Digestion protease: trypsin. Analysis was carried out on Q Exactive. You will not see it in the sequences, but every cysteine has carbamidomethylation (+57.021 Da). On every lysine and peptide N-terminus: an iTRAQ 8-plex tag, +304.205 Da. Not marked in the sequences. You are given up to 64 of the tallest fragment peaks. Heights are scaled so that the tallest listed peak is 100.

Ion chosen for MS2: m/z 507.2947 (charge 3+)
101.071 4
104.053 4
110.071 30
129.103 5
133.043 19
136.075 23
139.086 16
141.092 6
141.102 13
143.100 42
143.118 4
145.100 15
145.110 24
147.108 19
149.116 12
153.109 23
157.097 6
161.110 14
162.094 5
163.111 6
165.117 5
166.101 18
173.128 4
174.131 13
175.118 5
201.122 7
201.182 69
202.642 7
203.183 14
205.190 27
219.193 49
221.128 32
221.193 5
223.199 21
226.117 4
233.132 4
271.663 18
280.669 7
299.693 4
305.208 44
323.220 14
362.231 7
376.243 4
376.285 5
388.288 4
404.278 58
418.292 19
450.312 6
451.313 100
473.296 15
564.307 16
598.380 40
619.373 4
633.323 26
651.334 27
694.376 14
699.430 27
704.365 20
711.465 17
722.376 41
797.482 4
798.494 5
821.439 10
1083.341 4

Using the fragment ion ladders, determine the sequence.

The precursor is at m/z 507.2947, its charge is 3+, and its neutral mass is 1518.862 Da.

y ions read from the C-terminal end; the starting point is water plus a proton (19.018):
y1 451.313: +432.295 = K(+304.21)
y2 598.380: +147.067 = F
y3 699.430: +101.050 = T
y4 798.494: +99.064 = V
Delta (MH+ - last y): 721.38 = an unassigned stretch

Start at 1.007 (a proton) and follow the b series from the N-terminus:
b1 404.278: +403.271 = V with the terminal +304.21
b2 564.307: +160.029 = C(+57.02)
b4 722.376: +158.069 = tentatively A + S, or G + T, order unknown
b5 821.439: +99.063 = V
The gap from the last b ion to the whole peptide (MH+, less water) is 680.42, which corresponds to an unassigned stretch

Putting the steps together: VC[158.069 Da]VTFK. This is not a full sequence.

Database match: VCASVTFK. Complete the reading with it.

- AS: calculated 158.069, observed 158.069
Calculated mass 1518.869 Da; observed 1518.862 Da.

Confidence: very likely
Other possibilities: VCSAVTFK [long shot]
Peak labels, taking the likeliest candidate:
- y1, 451.313
- y2, 598.380
- y2(2+), 299.693
- y3, 699.430
- y4, 798.494
- b1, 404.278
- b2, 564.307
- b4, 722.376
- b5, 821.439
- b4-18, 704.365
- a1, 376.285
- a4, 694.376
- C(cam) immonium, 133.043
- tag ion, 305.208